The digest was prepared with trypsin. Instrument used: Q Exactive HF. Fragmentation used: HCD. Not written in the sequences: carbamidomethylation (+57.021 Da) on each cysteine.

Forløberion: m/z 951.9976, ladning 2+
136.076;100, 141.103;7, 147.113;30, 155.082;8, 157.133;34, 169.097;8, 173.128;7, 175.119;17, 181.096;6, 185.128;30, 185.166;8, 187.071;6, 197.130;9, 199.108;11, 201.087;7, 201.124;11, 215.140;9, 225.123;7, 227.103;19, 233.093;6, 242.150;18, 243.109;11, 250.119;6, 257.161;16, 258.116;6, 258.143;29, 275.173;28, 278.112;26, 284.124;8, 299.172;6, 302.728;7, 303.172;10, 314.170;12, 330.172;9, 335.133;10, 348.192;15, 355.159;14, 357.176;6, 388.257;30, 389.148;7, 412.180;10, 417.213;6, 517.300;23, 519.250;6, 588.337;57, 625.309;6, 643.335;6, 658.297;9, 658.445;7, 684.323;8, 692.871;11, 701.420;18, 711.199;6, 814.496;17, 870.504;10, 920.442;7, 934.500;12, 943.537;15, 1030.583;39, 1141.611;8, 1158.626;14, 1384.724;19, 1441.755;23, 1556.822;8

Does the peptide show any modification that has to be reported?
The answer is no.

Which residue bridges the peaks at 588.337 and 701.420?
Delta = 113.083; match: leucine or isoleucine (L/I) (residue mass 113.084).

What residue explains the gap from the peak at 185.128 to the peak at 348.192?
Gap: 163.064 | Match: tyrosine (Y) | Residue mass: 163.063

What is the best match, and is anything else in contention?
ALYNGPEQSELIAEIQK (99%)

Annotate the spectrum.
- imm Y, 136.076
- y5, 588.337
- y9, 1030.583
- a2, 157.133
- b2, 185.128
- y3, 388.257
- y1, 147.113
- y2-NH3, 258.143
- y2, 275.173
- internal YN, 278.112
- y13, 1441.755
- y4, 517.300
- y12, 1384.724
- internal PE, 227.103
- internal IQ, 242.150
- y6, 701.420
- y7, 814.496
- y2-H2O, 257.161
- y8, 943.537
- b3, 348.192
- internal PEQ, 355.159
- y10, 1158.626
- internal IAE, 314.170
- internal PE-CO, 199.108
- y12++, 692.871
- internal GPEQ, 412.180
- internal YNG, 335.133
- internal GP, 155.082
- internal PEQSEL, 684.323
- internal GPE, 284.124
- y10-NH3, 1141.611
- internal AE, 201.087
- b5, 519.250
- internal YN-CO, 250.119

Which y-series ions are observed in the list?
y1, y2, y3, y4, y5, y6, y7, y8, y9, y10, y12 and y13.

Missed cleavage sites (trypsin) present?
No site was missed.

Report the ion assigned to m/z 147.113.
m/z: 147.113 | Ion: y1 | Description: the last residue (K), charge 1+